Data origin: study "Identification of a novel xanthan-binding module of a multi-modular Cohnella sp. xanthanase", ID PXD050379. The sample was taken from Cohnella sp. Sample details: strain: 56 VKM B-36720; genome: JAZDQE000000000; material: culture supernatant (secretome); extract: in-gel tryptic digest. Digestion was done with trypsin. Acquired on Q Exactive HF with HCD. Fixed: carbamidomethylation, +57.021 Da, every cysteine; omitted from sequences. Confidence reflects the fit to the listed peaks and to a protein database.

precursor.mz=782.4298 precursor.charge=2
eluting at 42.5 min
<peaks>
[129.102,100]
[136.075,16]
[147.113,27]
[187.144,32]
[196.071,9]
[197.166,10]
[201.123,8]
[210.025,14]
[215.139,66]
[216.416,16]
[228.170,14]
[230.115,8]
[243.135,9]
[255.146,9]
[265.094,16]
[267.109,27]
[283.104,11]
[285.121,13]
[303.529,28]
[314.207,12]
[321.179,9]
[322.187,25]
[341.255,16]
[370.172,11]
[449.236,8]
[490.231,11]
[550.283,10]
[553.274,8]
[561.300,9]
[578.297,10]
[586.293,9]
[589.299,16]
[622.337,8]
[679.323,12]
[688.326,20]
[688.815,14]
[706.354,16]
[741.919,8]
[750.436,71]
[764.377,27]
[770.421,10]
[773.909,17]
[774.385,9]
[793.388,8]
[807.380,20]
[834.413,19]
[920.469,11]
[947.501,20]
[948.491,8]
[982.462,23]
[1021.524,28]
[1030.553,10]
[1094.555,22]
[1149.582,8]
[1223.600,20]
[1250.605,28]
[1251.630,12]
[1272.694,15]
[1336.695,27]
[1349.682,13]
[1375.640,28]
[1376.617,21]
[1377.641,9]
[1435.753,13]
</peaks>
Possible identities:
  KVIEFLQQQM(+15.99)GVK | near certain, 99%
Modifications: oxidation on M10
Calculated mass: 1562.8490 Da
Precursor mass error: -2.6 ppm
Share of listed intensity explained: 36%
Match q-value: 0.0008
Source protein: Isocitrate dehydrogenase [NADP] (icd, A0ABT6TD27)
Protein positions: 174-186
Precursor neutral mass: 1562.845 Da
Stretches of unproven order: Q9-V12
Explained peaks:
ion	m/z
y1-18	129.102
y1	147.113
b2	228.170
b3	341.255
y5	578.297
b10-18^2	622.337
y6	706.354
precursor-64^2	750.436
precursor-17^2	773.909
y7	834.413
y8	947.501
y9	1094.555
y10	1223.600
y11-64	1272.694
y11	1336.695
y12	1435.753
Likely co-fragmented peptide: TLVTQTIQETGASSK [z=2] - b2 215.139, b3 314.207, y3 321.179, y5 449.236, y6 550.283, y7 679.323, y8 807.380, y9 920.469, y11 1149.582, y13 1349.682